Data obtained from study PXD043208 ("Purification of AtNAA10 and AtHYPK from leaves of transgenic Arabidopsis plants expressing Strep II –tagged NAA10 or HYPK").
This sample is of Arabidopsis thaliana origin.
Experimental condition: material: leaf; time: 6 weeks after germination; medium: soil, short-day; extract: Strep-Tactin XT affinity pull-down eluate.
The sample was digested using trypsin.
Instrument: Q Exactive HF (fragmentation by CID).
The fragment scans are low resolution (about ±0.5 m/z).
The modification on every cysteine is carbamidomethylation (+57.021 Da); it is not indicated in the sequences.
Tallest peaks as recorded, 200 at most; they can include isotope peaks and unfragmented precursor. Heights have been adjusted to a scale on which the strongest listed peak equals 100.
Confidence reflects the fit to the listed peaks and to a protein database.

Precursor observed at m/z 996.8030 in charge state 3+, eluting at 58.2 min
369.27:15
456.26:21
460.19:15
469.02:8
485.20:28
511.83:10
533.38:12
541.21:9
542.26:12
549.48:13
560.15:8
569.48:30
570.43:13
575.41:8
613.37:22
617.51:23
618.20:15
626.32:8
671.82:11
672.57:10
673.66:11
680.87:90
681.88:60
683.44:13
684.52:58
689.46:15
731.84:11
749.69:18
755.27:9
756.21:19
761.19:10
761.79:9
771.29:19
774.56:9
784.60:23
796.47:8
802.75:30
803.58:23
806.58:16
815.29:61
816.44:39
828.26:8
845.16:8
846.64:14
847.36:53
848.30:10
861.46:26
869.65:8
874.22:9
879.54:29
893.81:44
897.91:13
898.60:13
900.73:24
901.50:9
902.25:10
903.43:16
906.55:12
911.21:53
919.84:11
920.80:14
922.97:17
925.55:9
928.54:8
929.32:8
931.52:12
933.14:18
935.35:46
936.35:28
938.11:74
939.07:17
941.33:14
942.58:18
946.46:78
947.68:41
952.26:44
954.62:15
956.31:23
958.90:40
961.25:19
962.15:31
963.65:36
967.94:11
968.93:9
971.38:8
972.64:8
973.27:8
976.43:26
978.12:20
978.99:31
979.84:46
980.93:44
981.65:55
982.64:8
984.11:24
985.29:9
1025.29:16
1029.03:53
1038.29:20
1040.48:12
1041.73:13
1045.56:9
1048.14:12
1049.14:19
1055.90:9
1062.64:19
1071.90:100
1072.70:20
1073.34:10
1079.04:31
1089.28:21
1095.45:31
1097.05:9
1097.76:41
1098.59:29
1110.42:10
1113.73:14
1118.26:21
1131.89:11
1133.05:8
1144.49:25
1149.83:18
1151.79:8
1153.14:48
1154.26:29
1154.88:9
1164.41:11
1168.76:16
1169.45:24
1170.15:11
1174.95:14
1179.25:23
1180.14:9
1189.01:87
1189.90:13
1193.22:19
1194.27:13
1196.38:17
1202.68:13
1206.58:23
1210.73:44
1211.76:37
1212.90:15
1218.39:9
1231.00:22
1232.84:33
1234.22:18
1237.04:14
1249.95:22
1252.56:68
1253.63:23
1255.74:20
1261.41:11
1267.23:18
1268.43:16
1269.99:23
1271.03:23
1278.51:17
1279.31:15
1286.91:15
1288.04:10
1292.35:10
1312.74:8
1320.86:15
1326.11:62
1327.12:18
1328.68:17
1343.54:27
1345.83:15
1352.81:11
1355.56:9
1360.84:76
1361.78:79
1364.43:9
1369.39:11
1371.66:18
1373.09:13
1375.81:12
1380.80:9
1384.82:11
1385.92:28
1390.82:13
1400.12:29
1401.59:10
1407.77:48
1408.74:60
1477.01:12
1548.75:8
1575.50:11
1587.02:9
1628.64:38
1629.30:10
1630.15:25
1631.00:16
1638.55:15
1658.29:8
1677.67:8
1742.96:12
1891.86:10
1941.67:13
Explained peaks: 456.26 b4, 485.20 y3, 569.48 b5, 570.43 b5 iso1, 613.37 y4, 680.87 b12 2+, 684.52 y5, 815.29 y13 2+, 847.36 y6, 848.30 y6 iso1, 900.73 b8, 911.21 b16 2+, 946.46 b17 2+, 958.90 y24 3+, 971.38 y16 2+, 1071.90 b19 2+, 1097.76 y8, 1098.59 y8 iso1, 1151.79 y9-NH3, 1153.14 b20 2+, 1168.76 y9, 1189.01 b21 2+, 1210.73 y20 2+, 1232.84 b11, 1252.56 b22 2+, 1267.23 y21 2+, 1326.11 b23 2+, 1360.84 b12, 1361.78 b12 iso1, 1384.82 y11, 1407.77 b24 2+, 1628.64 y13
Suggested sequence: DALRLPSFM[+15.9949]GQQPFDTASYYAQFYR
Estimated confidence: 0.99
Modifications: oxidation on M9
Elemental formula: C137H194N34O40S
Precursor mass error: -1.4 ppm
Share of listed intensity explained: 32%
Bonds covered: 16 of 24